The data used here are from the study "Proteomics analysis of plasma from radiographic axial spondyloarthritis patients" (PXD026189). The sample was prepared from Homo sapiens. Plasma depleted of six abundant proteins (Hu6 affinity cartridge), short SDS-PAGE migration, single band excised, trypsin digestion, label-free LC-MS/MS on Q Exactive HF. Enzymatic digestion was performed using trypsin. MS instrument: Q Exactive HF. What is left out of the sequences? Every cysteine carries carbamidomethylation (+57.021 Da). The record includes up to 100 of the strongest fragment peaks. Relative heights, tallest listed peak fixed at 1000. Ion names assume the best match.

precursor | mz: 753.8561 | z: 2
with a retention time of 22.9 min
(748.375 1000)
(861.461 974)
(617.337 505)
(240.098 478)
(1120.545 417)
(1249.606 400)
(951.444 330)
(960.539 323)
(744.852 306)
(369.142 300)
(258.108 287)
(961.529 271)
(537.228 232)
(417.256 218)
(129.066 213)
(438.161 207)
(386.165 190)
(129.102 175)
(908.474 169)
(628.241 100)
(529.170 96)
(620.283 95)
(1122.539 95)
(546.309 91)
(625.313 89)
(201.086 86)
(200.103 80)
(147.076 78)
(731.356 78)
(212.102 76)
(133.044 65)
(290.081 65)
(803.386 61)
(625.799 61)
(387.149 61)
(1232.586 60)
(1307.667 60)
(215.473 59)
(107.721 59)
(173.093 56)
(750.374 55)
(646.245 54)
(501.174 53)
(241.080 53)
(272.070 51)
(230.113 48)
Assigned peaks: y1-18 = 129.102, imm. C(cam) = 133.044, internal AE-28 = 173.093, internal AE = 201.086, a2 = 230.113, b2-18 = 240.098, b2-17 = 241.080, b2 = 258.108, internal Q(deam)C = 290.081, b3-18 = 369.142, b3 = 387.149, y3 = 417.256, b4-18 = 529.170, y4 = 546.309, y5 = 617.337, y10^2 = 625.313, b5-18 = 628.241, b5 = 646.245, y6-17 = 731.356, prec-18^2 = 744.852, y6 = 748.375, y7 = 861.461, y8 = 960.539, y9 = 1120.545, y10-17 = 1232.586, y10 = 1249.606
Suggested sequence: EQQ(deam)CVIMAENRK
Probability: 99%
Alternative assignments: none
Molecular formula: C60H103N19O22S2; Monoisotopic mass: 1505.6966 Da; Error: +0.7 ppm; Explained intensity: 72%; Backbone bonds with an ion: 8 of 11; Observed mass: 1505.698 Da; Residues the ladder does not order: E1-Q2, N10-K12